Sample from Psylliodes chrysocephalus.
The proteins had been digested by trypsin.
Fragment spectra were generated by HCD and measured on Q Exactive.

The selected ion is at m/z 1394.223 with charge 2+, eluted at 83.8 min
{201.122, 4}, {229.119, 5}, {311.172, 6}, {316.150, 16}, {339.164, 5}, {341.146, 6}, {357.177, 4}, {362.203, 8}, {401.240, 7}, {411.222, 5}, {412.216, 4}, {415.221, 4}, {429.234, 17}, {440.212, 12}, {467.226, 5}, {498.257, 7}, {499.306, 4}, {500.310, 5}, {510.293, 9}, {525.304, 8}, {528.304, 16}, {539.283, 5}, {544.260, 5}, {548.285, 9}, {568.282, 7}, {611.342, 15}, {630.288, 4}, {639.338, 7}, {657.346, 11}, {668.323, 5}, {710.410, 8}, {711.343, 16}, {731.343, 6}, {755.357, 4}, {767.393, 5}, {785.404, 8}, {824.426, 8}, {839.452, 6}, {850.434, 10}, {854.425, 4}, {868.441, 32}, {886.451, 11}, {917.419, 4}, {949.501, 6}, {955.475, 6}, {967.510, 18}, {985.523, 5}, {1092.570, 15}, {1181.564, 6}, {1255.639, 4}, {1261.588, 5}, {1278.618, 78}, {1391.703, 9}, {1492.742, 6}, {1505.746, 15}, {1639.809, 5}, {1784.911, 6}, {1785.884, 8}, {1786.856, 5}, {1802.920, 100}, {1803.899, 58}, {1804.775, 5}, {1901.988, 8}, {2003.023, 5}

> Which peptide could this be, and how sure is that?
SLDIVEQTVPSINLPPEMIYWNTK (prob. 99%)

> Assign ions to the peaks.
1802.92  y15
1278.62  y10
868.44  b8-18
967.51  b9-18
429.23  b4
528.30  b5
711.34  y5
316.15  b3
1505.75  y12
657.35  b6
886.45  b8
1391.70  y11
510.29  b5-18
548.29  y4
362.20  y3
1901.99  y16
525.30  int PSINL
1785.88  y15-17
824.43  y6
785.40  b7
639.34  b6-18
568.28  int PPEMI
401.24  a4
1784.91  y15-18
1181.56  y9
731.34  int PPEMIY
955.48  y7
1261.59  y10-17
411.22  b4-18
500.31  a5
767.39  b7-18
985.52  b9
229.12  int LD
2003.02  y17
339.16  int VEQ-18
412.22  int PSIN
357.18  int VEQ
201.12  b2

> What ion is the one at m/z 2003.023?
That's y17 at m/z 2003.023, in other words the last 17 residues (TVPSINLPPEMIYWNTK), charge 1+.

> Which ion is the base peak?
At m/z 1802.920: y15, corresponding to the last 15 residues (PSINLPPEMIYWNTK), charge 1+.

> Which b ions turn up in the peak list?
b2, b3, b4, b5, b6, b7, b8 and b9.